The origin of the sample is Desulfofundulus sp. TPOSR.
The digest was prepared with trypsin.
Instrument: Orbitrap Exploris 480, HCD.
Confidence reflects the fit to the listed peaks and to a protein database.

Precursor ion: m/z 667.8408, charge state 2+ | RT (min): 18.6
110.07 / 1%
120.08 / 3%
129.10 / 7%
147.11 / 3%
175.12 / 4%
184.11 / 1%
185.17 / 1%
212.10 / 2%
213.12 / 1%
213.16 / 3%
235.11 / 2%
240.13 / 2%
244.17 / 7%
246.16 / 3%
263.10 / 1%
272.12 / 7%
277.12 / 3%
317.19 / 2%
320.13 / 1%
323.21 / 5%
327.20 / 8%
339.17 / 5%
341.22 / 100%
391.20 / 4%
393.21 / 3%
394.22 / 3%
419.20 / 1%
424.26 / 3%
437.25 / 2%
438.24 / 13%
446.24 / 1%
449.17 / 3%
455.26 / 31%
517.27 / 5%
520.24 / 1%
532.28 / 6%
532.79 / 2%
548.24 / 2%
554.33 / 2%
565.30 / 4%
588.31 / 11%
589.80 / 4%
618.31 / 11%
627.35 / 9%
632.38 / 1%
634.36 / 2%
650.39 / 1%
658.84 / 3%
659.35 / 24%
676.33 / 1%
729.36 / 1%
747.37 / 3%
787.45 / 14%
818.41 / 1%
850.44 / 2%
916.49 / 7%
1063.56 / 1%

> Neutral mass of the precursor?
That works out to 1333.667 Da: (m/z − 1.00728) × 2.

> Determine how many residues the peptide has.
Peptide length = 13 residues.

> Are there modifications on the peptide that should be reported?
Negative.

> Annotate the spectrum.
120.08  immonium F
129.10  a2
175.12  y1
246.16  y2
272.12  b3
317.19  y3
320.13  int(GDF)
391.20  a4
394.22  y8(2+)
419.20  b4
446.24  y4
449.17  int(GDFE)
517.27  y5
520.24  a5
532.28  y10(2+)
548.24  b5
588.31  y6
589.80  y11(2+)
618.31  y12(2+)
658.84  p-18(2+)
659.35  y7
676.33  b6
729.36  b7-18
747.37  b7
787.45  y8
818.41  b8
916.49  y9
1063.56  y10

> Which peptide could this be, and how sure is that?
VGDFEKAAAEAAR 99%

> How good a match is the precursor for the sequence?
By calculation the m/z is 667.8386, which means an error of +3.3 ppm.

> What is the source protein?
S-layer homology domain-containing protein (SAMN02745219_01513, A0A1M6FQG8, Desulfofundulus thermosubterraneus), residues 85 to 97.